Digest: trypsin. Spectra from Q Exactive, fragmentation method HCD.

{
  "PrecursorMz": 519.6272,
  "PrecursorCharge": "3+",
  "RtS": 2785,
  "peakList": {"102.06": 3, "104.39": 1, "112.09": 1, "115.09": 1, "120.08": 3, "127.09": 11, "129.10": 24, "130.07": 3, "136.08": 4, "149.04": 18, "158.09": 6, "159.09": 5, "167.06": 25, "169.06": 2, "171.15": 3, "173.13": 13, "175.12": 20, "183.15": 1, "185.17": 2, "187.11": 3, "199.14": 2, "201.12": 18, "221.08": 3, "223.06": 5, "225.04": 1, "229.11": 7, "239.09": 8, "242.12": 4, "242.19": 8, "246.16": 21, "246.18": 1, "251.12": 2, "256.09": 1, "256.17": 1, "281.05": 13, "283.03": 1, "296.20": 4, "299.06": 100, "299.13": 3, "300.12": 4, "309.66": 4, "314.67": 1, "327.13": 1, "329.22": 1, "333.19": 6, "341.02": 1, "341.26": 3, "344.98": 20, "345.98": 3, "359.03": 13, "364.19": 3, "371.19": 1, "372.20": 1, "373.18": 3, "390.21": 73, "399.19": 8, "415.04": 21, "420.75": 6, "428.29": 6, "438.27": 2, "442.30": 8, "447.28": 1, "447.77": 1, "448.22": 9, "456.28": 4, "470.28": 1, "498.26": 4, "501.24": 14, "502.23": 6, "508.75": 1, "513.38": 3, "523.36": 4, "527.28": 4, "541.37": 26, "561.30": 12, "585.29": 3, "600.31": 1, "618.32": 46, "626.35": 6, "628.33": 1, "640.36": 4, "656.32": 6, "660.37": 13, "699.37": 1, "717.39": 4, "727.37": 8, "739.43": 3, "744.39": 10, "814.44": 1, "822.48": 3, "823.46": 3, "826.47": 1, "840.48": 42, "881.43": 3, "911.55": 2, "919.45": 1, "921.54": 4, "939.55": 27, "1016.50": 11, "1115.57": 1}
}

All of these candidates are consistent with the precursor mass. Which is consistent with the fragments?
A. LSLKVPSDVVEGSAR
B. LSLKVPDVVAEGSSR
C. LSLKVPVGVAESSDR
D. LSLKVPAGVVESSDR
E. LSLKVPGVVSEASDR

A
b and y ions with a match: 18 for A, 8 for B, 8 for C, 8 for D and 9 for E.

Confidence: confident, 99%
Identified fragments:
390.21,y4
618.32,y6
840.48,b8
939.55,b9
541.37,b5
246.16,y2
175.12,y1
201.12,b2
501.24,y5-H2O
173.13,a2
1016.50,y10
242.19,internal LK
442.30,b4
399.19,internal VPSD
420.75,b8++
333.19,y3
158.09,y1-NH3
428.29,internal SLKV
498.26,internal PSDVV
296.20,b3-H2O
523.36,b5-H2O
300.12,internal PSD
309.66,y6++
717.39,y7
921.54,b9-H2O
171.15,internal VV-CO
373.18,y4-NH3
102.06,Imm-E
823.46,b8-NH3
341.26,internal LKV
822.48,b8-H2O
513.38,a5
911.55,a9
251.12,y5-H2O++
199.14,internal VV
470.28,b9++
600.31,y6-H2O
1115.57,y11
508.75,y10++
372.20,y4-H2O
329.22,internal SLK
112.09,Imm-R-NH3
919.45,y9